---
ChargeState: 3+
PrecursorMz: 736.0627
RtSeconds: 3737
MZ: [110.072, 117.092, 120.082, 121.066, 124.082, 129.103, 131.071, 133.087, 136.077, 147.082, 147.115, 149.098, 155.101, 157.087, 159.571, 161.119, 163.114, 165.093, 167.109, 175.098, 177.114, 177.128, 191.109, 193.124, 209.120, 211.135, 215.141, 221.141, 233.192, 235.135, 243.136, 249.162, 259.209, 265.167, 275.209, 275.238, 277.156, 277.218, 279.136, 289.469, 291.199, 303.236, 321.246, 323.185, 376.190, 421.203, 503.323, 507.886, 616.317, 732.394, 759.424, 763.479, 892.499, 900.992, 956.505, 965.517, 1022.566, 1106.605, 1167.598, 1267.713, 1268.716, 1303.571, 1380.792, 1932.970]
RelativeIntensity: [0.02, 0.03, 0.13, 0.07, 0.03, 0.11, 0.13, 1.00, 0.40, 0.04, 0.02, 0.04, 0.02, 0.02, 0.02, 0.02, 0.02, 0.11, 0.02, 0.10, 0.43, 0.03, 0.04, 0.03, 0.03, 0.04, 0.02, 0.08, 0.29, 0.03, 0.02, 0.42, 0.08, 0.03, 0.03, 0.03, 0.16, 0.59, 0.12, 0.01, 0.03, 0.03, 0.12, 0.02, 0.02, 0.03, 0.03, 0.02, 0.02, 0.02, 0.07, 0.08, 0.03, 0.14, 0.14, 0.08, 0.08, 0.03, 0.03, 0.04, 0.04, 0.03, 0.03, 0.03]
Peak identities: 147.115 -> y(1), 275.209 -> y(2), 503.323 -> y(4), 763.479 -> y(6), 1267.713 -> y(10), 1380.792 -> y(11), 759.424 -> y(12)++, 900.992 -> y(14)++, 965.517 -> y(15)++, 277.156 -> b(2), 1167.598 -> b(9), 129.103 -> y(1)-H2O, 1022.566 -> y(8)-NH3, 892.499 -> y(14)-NH3++, 956.505 -> y(15)-H2O++, 249.162 -> a(2), 376.190 -> internal-DIF, 421.203 -> internal-PWH, 110.072 -> H immonium, 120.082 -> F immonium, 136.077 -> Y immonium, 1268.716 -> y(10) M+1
ID: YLEPWHLDIFEFLDLKK, 0.99
PTMs: none
Molecular formula: C109H156N22O27
Intensity explained: 35%
Neutral mass: 2205.166 Da
Stretches of unproven order: Y1-L2, P4-W5, D8-I9, F10-E11, F12-L13, D14-L15

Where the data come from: The sample comes from Homo sapiens. The experiment used HCD for fragmentation.